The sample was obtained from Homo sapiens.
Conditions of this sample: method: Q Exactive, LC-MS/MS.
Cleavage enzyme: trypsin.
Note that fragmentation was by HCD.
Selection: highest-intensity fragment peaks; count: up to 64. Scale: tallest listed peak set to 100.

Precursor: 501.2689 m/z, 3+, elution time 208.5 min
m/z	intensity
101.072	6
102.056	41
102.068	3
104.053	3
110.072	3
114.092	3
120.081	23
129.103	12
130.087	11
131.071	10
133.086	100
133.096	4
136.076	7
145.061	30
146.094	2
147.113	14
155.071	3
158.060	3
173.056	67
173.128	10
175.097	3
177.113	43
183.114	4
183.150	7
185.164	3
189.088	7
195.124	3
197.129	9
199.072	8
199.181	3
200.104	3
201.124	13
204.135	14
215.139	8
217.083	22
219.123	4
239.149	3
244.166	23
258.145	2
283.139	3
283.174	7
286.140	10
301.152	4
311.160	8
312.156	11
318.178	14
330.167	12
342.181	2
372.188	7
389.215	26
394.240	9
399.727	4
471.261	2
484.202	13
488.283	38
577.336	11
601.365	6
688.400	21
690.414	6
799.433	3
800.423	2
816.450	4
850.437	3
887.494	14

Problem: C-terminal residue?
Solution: Lysine (K)

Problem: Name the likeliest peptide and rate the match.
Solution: (+43.01)-ELSEIAQSIVANGK [99%]

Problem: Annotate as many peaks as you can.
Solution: 101.072 = Imm-Q | 102.056 = Imm-E | 129.103 = y1-18 | 130.087 = y1-17 | 145.061 = a1 | 147.113 = y1 | 173.056 = b1 | 204.135 = y2 | 258.145 = a2 | 286.140 = b2 | 301.152 = y3-17 | 312.156 = int LSE-18 | 318.178 = y3 | 330.167 = int LSE | 372.188 = y4-17 | 389.215 = y4 | 399.727 = y8-18^2 | 471.261 = y5-17 | 484.202 = b4-18 | 488.283 = y5 | 601.365 = y6 | 688.400 = y7 | 799.433 = y8-17 | 887.494 = y9

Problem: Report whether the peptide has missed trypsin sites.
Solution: No missed sites.